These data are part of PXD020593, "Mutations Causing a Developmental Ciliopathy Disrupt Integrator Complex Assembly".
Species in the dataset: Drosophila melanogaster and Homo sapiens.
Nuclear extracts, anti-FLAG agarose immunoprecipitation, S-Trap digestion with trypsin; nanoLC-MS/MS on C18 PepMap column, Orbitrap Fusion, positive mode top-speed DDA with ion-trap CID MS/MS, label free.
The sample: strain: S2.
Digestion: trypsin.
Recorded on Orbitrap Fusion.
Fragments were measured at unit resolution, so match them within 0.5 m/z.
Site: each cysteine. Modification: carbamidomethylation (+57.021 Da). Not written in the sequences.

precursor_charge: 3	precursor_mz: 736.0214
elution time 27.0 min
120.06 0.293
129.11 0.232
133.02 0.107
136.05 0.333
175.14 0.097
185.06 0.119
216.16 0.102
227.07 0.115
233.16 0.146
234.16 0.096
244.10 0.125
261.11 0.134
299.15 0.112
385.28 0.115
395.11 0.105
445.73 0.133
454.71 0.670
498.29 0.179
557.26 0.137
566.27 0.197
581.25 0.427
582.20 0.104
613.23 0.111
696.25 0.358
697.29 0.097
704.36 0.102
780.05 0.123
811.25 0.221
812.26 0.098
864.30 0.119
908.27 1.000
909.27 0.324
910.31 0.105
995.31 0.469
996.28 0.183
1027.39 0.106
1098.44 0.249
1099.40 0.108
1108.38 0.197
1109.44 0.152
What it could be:
1) SKVEIFCYALSPDDGTTFR: high, 99%
Theoretical neutral mass: 2205.0412 Da | Mass error: +0.5 ppm | Bond coverage: 12 of 18 | Source protein: UDP-N-acetylglucosamine--peptide N-acetylglucosaminyltransferase 110 kDa subunit (sxc, Q7KJA9) | Organism: Drosophila melanogaster | Order not shown by the fragments: S1-K2, V3-I5, G15-F18
Identified fragments: 175.14 is y1, 581.25 is y5, 696.25 is y6, 811.25 is y7, 908.27 is y8, 454.71 is y8^2+, 995.31 is y9, 498.29 is y9^2+, 1108.38 is y10, 216.16 is b2, 557.26 is b5, 704.36 is b6, 864.30 is b7, 1027.39 is b8, 1098.44 is b9, 120.06 is imm. F, 136.05 is imm. Y, 582.20 is y5 iso1, 697.29 is y6 iso1, 812.26 is y7 iso1, 909.27 is y8 iso1, 996.28 is y9 iso1, 1099.40 is b9 iso1, 1109.44 is y10 iso1